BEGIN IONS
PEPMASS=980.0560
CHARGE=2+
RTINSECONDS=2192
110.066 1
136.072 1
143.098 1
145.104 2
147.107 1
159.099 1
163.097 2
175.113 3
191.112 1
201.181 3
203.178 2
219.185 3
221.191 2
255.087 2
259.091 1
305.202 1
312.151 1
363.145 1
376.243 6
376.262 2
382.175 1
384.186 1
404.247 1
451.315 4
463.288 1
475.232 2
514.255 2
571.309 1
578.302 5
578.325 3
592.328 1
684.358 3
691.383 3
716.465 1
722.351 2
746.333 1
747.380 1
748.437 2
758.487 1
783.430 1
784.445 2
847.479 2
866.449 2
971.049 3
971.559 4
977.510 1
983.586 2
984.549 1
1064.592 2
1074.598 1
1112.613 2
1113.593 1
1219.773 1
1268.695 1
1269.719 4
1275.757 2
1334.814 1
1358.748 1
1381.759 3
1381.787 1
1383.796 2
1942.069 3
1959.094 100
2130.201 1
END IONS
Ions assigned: b1 (376.243), b2 (463.288), y4 (514.255), b3 (578.302), y6 (684.358), b4 (691.383), y7 (783.430), b6 (847.479), precursor-H2O^2+ (971.049), precursor-H2O^2+ isotope (971.559), y12 (1268.695), y13 (1381.759)
Putative peptide: (+304.21)-ASDLGVESIVIGMAHR - fairly high, 90%
PTMs: an iTRAQ 8-plex tag on the N-terminus; Molecular formula: C77[13C]7H143N24[15N]O26S; Monoisotopic mass: 1958.0562 Da; Bonds covered: 8 of 15; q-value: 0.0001; Taxon: Arachis hypogaea

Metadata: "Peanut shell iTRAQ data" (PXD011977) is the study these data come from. Origin (species): Arachis hypogaea. The sample: run type: fraction series; material: shell; extract: high-pH reversed-phase peptide fraction; itraq channels: mixed treatment conditions. Enzyme: trypsin. Recorded on TripleTOF 5600.